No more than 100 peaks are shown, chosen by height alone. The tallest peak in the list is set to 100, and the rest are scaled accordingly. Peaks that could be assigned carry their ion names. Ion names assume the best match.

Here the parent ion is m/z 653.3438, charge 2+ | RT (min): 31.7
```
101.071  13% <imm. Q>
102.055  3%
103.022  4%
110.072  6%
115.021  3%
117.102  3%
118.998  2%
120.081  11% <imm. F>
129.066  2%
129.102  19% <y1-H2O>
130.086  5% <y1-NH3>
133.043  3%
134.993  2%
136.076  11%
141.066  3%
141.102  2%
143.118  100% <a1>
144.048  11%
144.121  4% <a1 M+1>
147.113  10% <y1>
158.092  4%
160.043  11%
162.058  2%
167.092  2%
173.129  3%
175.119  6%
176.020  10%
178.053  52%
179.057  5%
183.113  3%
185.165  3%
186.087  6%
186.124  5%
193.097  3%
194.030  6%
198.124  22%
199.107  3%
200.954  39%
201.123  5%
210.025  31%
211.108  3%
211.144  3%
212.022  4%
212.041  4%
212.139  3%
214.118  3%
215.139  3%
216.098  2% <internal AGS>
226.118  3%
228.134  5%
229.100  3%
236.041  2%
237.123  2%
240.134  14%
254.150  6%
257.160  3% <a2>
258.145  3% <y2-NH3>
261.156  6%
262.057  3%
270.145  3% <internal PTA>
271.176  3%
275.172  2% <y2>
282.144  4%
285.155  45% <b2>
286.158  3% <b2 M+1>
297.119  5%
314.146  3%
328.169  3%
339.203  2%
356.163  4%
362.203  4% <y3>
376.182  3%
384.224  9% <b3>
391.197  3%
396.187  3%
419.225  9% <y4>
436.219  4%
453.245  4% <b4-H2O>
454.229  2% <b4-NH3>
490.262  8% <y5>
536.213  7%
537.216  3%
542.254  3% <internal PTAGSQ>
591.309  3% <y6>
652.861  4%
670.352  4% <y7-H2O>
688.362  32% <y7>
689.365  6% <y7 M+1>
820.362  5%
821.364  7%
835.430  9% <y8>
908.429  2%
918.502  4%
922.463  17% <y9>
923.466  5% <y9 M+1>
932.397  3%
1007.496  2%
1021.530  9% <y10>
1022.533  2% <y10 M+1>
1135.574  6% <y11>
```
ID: (cam)-INVSFPTAGSQK (0.85)
Modified residues: carbamidomethylation on the N-terminus
Formula: C57H92N16O19
Monoisotopic mass: 1304.6725 Da
Precursor error: +0.4 ppm
Share of listed intensity explained: 46%
Bond coverage: 11 of 11
Observed mass: 1304.673 Da

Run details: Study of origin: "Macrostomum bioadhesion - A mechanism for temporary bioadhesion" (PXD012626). organism=Macrostomum lignano. Conditions of this sample: strain: DV1; material: adhesive footprints. The peptides result from digestion with trypsin. Instrument: Q Exactive, HCD.